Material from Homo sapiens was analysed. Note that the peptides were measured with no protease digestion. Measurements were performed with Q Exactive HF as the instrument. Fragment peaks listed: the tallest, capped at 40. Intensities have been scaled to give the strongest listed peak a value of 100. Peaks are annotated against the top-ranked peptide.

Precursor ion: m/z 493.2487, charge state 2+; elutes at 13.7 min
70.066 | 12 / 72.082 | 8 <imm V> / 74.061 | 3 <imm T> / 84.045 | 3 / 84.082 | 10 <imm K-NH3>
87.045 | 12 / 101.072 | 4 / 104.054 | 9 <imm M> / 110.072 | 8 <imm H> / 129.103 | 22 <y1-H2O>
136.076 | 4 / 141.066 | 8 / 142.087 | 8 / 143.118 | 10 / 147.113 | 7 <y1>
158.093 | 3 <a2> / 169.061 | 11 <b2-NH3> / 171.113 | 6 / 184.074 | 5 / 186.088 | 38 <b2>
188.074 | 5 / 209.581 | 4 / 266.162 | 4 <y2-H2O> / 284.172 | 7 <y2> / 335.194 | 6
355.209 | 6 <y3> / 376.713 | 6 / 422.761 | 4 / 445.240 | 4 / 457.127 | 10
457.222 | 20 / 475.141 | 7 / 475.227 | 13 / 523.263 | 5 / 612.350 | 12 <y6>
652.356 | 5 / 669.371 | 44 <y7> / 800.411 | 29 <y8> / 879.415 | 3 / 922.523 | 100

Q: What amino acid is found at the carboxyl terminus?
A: Residue: lysine (K).

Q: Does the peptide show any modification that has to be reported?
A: No modification to report.

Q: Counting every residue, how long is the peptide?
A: It contains 10 residues.

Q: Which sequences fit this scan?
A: ANMGGTVAHK 99%

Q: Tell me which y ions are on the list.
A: y1, y2, y3, y6, y7 and y8.

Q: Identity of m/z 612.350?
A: m/z 612.350 represents y6, namely the last 6 residues (GTVAHK), charge 1+.

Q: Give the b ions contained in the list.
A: b2.

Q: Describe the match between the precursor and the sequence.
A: The calculated m/z equals 493.2478; accordingly, the error equals +1.8 ppm.